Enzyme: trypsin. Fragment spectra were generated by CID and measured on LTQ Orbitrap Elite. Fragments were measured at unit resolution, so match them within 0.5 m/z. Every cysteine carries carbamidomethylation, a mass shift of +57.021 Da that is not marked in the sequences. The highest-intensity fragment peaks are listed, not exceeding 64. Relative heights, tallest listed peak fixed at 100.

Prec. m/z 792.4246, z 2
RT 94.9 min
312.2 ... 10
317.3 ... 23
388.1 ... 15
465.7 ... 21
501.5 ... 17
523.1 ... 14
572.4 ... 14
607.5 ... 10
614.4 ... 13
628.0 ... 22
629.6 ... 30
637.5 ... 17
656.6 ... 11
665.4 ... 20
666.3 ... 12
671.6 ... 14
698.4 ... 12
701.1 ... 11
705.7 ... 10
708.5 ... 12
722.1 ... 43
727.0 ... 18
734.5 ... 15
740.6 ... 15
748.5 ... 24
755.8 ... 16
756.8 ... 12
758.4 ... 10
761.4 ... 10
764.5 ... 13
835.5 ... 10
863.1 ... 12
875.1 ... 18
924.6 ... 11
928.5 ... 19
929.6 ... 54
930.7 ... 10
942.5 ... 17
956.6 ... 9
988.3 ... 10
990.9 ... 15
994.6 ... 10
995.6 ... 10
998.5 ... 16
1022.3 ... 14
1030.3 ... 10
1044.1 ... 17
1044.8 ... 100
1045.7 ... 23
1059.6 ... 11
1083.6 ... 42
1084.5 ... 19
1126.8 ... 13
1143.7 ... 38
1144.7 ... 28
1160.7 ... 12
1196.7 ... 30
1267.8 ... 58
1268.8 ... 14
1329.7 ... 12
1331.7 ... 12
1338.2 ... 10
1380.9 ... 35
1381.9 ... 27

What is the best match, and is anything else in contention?
  (fo)-LLGEVDHYQLALGK (0.85)
  none of these (0.15)

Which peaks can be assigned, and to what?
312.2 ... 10 b3
317.3 ... 23 y3
388.1 ... 15 n/a
465.7 ... 21 n/a
501.5 ... 17 y5
523.1 ... 14 y9^2+
572.4 ... 14 y10^2+
607.5 ... 10 n/a
614.4 ... 13 n/a
628.0 ... 22 n/a
629.6 ... 30 y6
637.5 ... 17 b6-H2O
656.6 ... 11 n/a
665.4 ... 20 n/a
666.3 ... 12 n/a
671.6 ... 14 n/a
698.4 ... 12 n/a
701.1 ... 11 n/a
705.7 ... 10 n/a
708.5 ... 12 n/a
722.1 ... 43 y13^2+
727.0 ... 18 n/a
734.5 ... 15 n/a
740.6 ... 15 n/a
748.5 ... 24 n/a
755.8 ... 16 n/a
756.8 ... 12 n/a
758.4 ... 10 n/a
761.4 ... 10 n/a
764.5 ... 13 a7
835.5 ... 10 n/a
863.1 ... 12 n/a
875.1 ... 18 n/a
924.6 ... 11 n/a
928.5 ... 19 n/a
929.6 ... 54 y8
930.7 ... 10 y8 iso1
942.5 ... 17 n/a
956.6 ... 9 n/a
988.3 ... 10 n/a
990.9 ... 15 n/a
994.6 ... 10 n/a
995.6 ... 10 n/a
998.5 ... 16 n/a
1022.3 ... 14 n/a
1030.3 ... 10 n/a
1044.1 ... 17 n/a
1044.8 ... 100 y9
1045.7 ... 23 y9 iso1
1059.6 ... 11 n/a
1083.6 ... 42 b9
1084.5 ... 19 b9 iso1
1126.8 ... 13 n/a
1143.7 ... 38 y10
1144.7 ... 28 y10 iso1
1160.7 ... 12 n/a
1196.7 ... 30 b10
1267.8 ... 58 b11
1268.8 ... 14 b11 iso1
1329.7 ... 12 y12
1331.7 ... 12 n/a
1338.2 ... 10 n/a
1380.9 ... 35 b12
1381.9 ... 27 b12 iso1

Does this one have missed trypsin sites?
The peptide contains none.

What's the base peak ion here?
m/z 1044.8 is y9: the last 9 residues (DHYQLALGK), charge 1+.

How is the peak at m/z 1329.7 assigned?
m/z 1329.7 = y12; the last 12 residues (GEVDHYQLALGK), charge 1+.

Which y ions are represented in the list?
y3, y5, y6, y8, y9, y10, y12 and y13.